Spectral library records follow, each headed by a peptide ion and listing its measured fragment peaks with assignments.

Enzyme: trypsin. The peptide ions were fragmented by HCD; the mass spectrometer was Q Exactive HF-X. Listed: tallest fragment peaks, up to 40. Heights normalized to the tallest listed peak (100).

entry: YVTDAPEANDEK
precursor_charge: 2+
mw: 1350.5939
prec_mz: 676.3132
ions:
- [129.104, 12, "y1-H2O"]
- [136.077, 65, "immonium Y"]
- [138.057, 5]
- [147.115, 3, "y1"]
- [175.121, 4]
- [217.085, 10, "internal TD"]
- [217.331, 3]
- [235.147, 100, "a2"]
- [250.122, 14]
- [258.149, 3, "y2-H2O"]
- [263.142, 34, "b2"]
- [276.158, 5, "y2"]
- [278.118, 5]
- [288.122, 12, "internal TDA"]
- [298.144, 4, "internal APE"]
- [300.946, 6]
- [301.190, 7]
- [364.192, 4, "b3"]
- [387.190, 3, "internal VTDA"]
- [391.194, 4]
- [401.689, 7, "y7 2+"]
- [451.188, 5]
- [466.248, 4]
- [479.219, 5, "b4"]
- [505.234, 7, "y4"]
- [527.217, 9, "internal PEAND"]
- [546.777, 10]
- [550.259, 4, "b5"]
- [576.271, 9, "y5"]
- [696.317, 5]
- [705.315, 4, "y6"]
- [760.833, 3]
- [784.345, 4]
- [785.334, 4, "y7-NH3"]
- [802.367, 59, "y7"]
- [817.862, 9]
- [873.405, 22, "y8"]
- [874.897, 6]
- [988.430, 14, "y9"]
- [1089.482, 54, "y10"]
Estimated confidence: very high